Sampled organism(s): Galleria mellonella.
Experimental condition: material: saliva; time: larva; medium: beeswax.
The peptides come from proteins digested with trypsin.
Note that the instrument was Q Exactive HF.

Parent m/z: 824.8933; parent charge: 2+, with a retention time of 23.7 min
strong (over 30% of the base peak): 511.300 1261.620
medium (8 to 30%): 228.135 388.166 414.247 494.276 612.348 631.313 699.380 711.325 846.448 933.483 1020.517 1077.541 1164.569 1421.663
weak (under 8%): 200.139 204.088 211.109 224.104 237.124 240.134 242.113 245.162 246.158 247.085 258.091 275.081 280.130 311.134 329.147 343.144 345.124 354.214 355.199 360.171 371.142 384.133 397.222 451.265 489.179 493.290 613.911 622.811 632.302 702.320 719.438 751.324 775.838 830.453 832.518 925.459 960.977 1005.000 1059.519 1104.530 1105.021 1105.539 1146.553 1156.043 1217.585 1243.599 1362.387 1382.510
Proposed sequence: LNC[Carbamidomethyl]PSGSSFSTPPAAR
Estimated probability: 99%
Next best: none close
Molecular formula: C69H109N21O24S | Precursor error: +2.8 ppm | Matched intensity: 84% | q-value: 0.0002 | Species: Galleria mellonella | Residues whose order the peaks leave open: L1-N2, P13-A14, A15-R16
Peak annotations: 200.14 a2+, 211.11 b2-NH3+, 224.10 PSG-H2O internal, 228.14 b2+, 240.13 PAA internal, 242.11 PSG internal, 246.16 y2+, 247.09 NC[Carbamidomethyl]-CO internal, 258.09 C[Carbamidomethyl]P internal, 275.08 NC[Carbamidomethyl] internal, 329.15 PSGS internal, 345.12 C[Carbamidomethyl]PS internal, 360.17 a3+, 371.14 b3-NH3+, 388.17 b3+, 397.22 y4-NH3+, 414.25 y4+, 494.28 y5-NH3+, 511.30 y5+, 612.35 y6+, 631.31 y13++, 699.38 y7+, 702.32 y14-H2O++, 711.33 y14++, 846.45 y8+, 933.48 y9+, 1020.52 y10+, 1059.52 y11-H2O+, 1077.54 y11+, 1146.55 y12-H2O+, 1164.57 y12+, 1243.60 y13-H2O+, 1261.62 y13+, 1421.66 y14+